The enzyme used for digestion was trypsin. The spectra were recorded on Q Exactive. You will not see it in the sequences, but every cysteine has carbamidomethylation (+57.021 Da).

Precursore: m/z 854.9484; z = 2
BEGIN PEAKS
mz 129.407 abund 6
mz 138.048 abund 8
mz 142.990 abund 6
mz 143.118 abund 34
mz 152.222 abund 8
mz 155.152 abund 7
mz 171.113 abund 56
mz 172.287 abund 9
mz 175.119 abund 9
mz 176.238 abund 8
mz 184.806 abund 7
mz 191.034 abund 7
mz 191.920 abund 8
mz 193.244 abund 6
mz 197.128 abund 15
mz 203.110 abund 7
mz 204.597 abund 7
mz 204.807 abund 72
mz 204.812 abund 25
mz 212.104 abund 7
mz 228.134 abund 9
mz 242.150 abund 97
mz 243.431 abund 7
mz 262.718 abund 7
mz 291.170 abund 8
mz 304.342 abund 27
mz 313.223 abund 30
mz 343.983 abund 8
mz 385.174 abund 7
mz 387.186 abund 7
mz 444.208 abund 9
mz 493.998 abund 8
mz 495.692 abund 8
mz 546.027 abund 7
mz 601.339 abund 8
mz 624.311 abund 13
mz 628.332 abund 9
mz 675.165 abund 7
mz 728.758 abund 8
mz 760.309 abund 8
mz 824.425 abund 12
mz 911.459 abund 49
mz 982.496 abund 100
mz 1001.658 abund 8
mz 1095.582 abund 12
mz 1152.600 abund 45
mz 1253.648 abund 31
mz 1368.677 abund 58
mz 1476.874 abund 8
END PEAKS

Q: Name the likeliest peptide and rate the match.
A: IGAVDTGIASTVQTGYR
How sure: firm

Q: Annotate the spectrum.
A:
ion	m/z
y9+	982.496
b3+	242.150
y13+	1368.677
b2+	171.113
y8+	911.459
y11+	1152.600
a2+	143.118
y12+	1253.648
y5+	624.311
y10+	1095.582
y7+	824.425
y1+	175.119
VQ internal	228.134
AVDT internal	387.186

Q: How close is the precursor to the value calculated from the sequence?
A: m/z (calc) = 854.9469; error = +1.8 ppm.

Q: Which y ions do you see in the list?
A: y1, y5, y7, y8, y9, y10, y11, y12 and y13.